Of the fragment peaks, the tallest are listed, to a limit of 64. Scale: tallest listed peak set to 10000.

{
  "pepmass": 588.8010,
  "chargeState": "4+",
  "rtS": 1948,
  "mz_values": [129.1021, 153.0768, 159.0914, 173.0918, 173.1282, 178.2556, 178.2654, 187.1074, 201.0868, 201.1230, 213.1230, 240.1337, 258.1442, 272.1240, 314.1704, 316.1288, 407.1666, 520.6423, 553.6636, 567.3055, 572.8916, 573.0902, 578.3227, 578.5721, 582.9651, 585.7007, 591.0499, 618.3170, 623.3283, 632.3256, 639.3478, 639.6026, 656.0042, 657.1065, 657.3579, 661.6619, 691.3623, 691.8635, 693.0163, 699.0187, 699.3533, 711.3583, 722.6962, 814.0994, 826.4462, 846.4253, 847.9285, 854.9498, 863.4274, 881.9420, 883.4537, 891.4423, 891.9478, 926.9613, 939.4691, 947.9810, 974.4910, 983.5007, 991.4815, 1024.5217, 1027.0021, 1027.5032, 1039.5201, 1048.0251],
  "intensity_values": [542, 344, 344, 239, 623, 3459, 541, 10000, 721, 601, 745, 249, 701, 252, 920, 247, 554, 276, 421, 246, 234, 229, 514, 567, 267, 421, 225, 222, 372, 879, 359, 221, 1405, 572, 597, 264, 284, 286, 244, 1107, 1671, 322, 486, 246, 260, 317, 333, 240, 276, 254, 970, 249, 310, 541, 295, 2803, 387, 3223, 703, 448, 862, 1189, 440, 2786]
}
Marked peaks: int. EA-CO 173.0918 | a2+ 173.1282 | y2+ 187.1074 | int. EA 201.0868 | b2+ 201.1230 | b3-H2O+ 240.1337 | b3+ 258.1442 | int. AEA 272.1240 | b18+++ 632.3256 | b19+++ 656.0042 | b20+++ 699.0187 | b20+++ iso1 699.3533 | b21+++ 722.6962 | b15++ 826.4462 | b16++ 854.9498 | b18-NH3++ 939.4691 | b18++ 947.9810 | y19++ 974.4910 | b19++ 983.5007 | b20-NH3++ 1039.5201 | b20++ 1048.0251
What it could be:
* LSGFSFKKNKKEAGEGGEAEAPA (prob. 90%)
Formula: C103H162N28O35
Calculated mass: 2351.1757 Da
Share of listed intensity explained: 58%
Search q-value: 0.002
Source protein: Myristoylated alanine-rich C-kinase substrate (MARCKS, P29966)
Protein's organism: Homo sapiens
Residues whose order the peaks leave open: L1-S2, S5-E15, G17-E18, P22-A23

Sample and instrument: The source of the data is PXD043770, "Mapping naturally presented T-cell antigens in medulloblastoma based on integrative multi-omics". The sample originates from Homo sapiens. The sample: material: brain tumor tissue; clinical group: medulloblastoma; extract: HLA class II immunoprecipitation (Tü39 and L243). No protease was added before measurement. The instrument in this experiment was Orbitrap Fusion Lumos; ions were fragmented by HCD.